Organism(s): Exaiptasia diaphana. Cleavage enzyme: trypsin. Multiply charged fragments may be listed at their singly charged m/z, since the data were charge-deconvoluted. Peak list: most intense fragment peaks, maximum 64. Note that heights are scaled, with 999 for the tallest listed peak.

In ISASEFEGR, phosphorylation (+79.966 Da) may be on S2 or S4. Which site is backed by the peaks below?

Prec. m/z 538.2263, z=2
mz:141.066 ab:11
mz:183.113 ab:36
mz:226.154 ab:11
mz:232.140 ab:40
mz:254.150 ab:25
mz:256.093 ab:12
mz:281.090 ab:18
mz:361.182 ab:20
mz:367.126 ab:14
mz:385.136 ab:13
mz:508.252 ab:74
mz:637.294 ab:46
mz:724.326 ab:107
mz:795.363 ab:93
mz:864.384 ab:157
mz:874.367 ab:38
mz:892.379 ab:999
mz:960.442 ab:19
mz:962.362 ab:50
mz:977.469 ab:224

Result: site S2, IS(+79.97)ASEFEGR. S2 fits b2 at 281.090, y6 at 724.326 and y7 at 795.363; the alternative, S4, fails to.

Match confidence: very strong
Peak labels:
m/z 183.113: b2-H3PO4
m/z 232.140: y2
m/z 254.150: b3-H3PO4
m/z 281.090: b2
m/z 361.182: y3
m/z 508.252: y4
m/z 637.294: y5
m/z 724.326: y6
m/z 795.363: y7
m/z 864.384: y8-H3PO4
m/z 962.362: y8